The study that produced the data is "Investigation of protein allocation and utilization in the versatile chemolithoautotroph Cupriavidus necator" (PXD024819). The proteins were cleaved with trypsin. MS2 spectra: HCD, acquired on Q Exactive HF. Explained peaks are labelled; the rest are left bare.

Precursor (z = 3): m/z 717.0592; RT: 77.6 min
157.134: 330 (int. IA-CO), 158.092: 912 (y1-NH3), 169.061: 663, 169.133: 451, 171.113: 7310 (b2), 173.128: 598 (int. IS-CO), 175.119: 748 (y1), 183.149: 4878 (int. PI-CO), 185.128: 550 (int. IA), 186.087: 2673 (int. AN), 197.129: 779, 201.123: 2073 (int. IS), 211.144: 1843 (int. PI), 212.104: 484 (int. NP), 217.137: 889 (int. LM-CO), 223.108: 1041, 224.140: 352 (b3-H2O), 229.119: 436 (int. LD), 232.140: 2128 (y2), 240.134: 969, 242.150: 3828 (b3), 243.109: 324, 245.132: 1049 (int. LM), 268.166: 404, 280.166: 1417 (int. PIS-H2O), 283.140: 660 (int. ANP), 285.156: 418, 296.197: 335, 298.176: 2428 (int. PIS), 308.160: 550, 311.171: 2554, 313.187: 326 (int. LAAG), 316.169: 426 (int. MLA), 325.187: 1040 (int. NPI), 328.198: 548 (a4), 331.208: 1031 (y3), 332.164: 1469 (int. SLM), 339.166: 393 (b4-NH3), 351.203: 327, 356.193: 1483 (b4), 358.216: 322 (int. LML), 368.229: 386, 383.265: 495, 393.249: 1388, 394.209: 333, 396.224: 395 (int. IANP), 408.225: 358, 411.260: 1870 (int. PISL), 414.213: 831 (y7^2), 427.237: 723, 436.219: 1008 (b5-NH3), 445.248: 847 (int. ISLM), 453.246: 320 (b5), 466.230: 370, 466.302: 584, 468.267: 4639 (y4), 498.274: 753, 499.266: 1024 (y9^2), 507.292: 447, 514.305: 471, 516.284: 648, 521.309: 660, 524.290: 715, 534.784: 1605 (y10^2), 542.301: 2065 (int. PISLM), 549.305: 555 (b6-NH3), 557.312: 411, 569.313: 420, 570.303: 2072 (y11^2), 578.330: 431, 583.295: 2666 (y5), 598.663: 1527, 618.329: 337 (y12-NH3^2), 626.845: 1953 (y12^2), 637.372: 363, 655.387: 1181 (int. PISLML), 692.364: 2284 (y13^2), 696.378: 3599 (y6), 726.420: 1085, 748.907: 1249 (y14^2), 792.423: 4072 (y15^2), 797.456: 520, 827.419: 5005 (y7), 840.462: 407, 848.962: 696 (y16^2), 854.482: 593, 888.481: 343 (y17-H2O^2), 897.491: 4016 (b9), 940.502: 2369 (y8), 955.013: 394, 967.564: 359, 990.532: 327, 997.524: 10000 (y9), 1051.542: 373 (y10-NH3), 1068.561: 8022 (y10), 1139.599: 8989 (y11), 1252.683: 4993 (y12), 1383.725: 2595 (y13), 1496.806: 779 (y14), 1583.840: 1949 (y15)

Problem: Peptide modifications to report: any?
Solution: The answer is no.

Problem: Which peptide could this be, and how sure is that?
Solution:
* GIANPISLMLAAGLMLDHVGR: 0.99

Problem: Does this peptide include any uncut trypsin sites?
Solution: It has none.

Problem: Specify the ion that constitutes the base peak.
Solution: At m/z 997.524 the ion is y9, which denotes the last 9 residues (GLMLDHVGR), charge 1+.